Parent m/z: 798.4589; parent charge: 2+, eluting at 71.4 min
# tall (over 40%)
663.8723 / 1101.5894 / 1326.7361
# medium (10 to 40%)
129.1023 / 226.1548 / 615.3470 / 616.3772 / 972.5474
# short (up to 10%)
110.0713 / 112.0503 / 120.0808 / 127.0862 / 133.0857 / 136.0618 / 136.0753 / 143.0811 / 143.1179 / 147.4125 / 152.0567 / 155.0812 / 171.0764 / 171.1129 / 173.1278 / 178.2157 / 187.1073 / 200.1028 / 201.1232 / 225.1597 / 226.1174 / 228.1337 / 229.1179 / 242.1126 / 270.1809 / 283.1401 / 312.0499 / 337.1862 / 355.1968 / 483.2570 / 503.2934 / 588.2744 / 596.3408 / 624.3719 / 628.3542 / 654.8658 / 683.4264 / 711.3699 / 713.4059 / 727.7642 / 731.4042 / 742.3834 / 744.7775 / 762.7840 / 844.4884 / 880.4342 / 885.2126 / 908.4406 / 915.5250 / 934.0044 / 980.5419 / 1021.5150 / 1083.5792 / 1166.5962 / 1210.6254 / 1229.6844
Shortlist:
1) GLVPKEGALDLSGLRA, 99%
Modifications: none
Chemical formula: C70H122N20O22
Calculated monoisotopic mass: 1594.9043 Da
Mass error: -0.6 ppm
Bond coverage: 10 of 15
Neutral mass: 1594.903 Da
Residues the ladder does not order: G1-L2, S12-A16
Annotation:
y5	503.2934
y6	616.3772
y7	731.4042
y8	844.4884
y9	915.5250
y10	972.5474
y11	1101.5894
y12	1229.6844
y12++	615.3470
y13	1326.7361
y13++	663.8723
y14++	713.4059
b2	171.1129
b3	270.1809
b6	624.3719
b10	980.5419
y11-H2O	1083.5792
y13-H2O++	654.8658
a2	143.1179
int. LS-CO	173.1278
int. LS	201.1232
int. PK	226.1548
int. LD	229.1179
int. PKE-H2O	337.1862
int. PKE	355.1968
int. PKEGA	483.2570
int. PKEGAL	596.3408

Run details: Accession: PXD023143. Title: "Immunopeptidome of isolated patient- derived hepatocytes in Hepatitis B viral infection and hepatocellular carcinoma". Organism: Homo sapiens. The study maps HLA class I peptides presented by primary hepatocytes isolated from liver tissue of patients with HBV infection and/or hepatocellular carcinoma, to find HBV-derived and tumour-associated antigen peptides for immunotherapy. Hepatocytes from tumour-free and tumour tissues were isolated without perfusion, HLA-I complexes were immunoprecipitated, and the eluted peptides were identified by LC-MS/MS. Conditions of this sample: extract: HLA-I bound peptides (immunoprecipitation). The samples were not digested with a protease. Note that the data were acquired on Orbitrap Fusion Lumos with HCD fragmentation.